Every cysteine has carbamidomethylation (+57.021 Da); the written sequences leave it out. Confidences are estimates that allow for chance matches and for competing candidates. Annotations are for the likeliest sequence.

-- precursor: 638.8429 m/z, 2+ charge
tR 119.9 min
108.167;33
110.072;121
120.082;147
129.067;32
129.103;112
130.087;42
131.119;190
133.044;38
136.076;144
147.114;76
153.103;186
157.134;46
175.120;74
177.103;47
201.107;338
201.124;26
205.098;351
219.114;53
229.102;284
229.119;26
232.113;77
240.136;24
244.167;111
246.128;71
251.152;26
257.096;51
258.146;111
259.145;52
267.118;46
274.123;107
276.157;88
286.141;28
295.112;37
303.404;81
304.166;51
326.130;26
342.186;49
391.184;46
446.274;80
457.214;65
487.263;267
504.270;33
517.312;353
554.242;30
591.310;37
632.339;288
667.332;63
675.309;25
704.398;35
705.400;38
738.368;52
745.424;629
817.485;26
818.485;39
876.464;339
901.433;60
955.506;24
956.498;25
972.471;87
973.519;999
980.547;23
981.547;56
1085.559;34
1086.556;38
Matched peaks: {"y1 +R": 175.120, "y4 +GTI": 446.274, "y5 +A": 517.312, "y6 +D": 632.339, "y7 +L": 745.424, "y8 +M": 876.464, "y9 +P": 973.519, "y9²⁺": 487.263, "b2 +FG": 205.098, "b3 +V": 304.166, "y9-H2O": 955.506, "y9-NH3": 956.498, "a2": 177.103, "AG internal": 129.067, "PM-CO internal": 201.107, "LD-CO internal": 201.124, "PM internal": 229.102, "LD internal": 229.119, "PML internal": 342.186, "PMLD internal": 457.214, "imm. F": 120.082}
Candidates, best first:
- FGVPMLDAGTIR	0.99
Chemical formula: C57H93N15O16S; Theoretical neutral mass: 1275.6645 Da; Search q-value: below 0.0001; Protein: LP03547p (Srlp, Q9VG69); Taxon: Drosophila melanogaster; Measured neutral mass: 1275.671 Da
Probable co-eluting peptide: LCVEGMHLAYAYLDEK (3+), giving y1 147.114, b2 274.123, y2 276.157, y3 391.184, y4 504.270, y5 667.332, y6 738.368, y7 901.433, y8 972.471, y9 1085.559

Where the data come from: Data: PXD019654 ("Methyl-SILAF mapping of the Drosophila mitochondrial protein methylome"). Derived from Drosophila melanogaster. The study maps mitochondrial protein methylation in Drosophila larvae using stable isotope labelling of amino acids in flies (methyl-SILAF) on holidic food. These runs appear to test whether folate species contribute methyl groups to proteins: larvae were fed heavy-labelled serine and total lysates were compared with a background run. The digesting enzyme was trypsin. Peptides were fragmented with HCD.